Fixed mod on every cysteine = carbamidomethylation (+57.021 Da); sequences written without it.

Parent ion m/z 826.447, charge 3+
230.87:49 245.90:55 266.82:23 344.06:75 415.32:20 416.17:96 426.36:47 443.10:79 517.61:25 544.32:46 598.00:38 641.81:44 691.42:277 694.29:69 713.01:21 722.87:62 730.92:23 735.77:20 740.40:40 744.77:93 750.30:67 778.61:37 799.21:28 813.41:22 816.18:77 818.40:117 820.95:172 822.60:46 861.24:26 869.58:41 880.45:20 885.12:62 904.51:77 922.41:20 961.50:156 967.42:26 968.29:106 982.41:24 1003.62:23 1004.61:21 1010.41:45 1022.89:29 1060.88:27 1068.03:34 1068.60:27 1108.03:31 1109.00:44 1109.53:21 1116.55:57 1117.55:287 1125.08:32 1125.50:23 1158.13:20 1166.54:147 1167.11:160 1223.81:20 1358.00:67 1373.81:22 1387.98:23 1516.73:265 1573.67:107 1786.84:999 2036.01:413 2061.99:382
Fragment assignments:
- 416.17: y4
- 544.32: y5
- 691.42: y6
- 904.51: y8
- 961.50: y9
- 869.58: y16^2+
- 1068.03: y20^2+
- 230.87: b2
- 344.06: b3
- 443.10: b4
- 740.40: b7
- 641.81: b12^2+
- 1516.73: b14
- 1573.67: b15
- 1786.84: b17
- 967.42: b18^2+
- 2061.99: b19
- 1116.55: b21^2+
- 1166.54: b22^2+
Rank 1: TEIVPLSKPFGLYAGNVFQGIVK
ID confidence: high
PTMs: none
Theoretical neutral mass: 2476.3730 Da
Explained intensity: 53%
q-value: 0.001
Protein: Conserved uncharacterized protein (TOL2_C14740, K0NLU4)
Species: Desulfobacula toluolica
Observed mass: 2476.319 Da

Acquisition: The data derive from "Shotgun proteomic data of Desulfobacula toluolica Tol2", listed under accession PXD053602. The biological source of the sample is Desulfobacula toluolica Tol2. The sample: strain: Tol2; material: cells. Cleavage enzyme: trypsin. The mass spectrometer used for acquisition was Bruker Daltonics amaZon series. The fragment scans are low resolution (about ±0.5 m/z).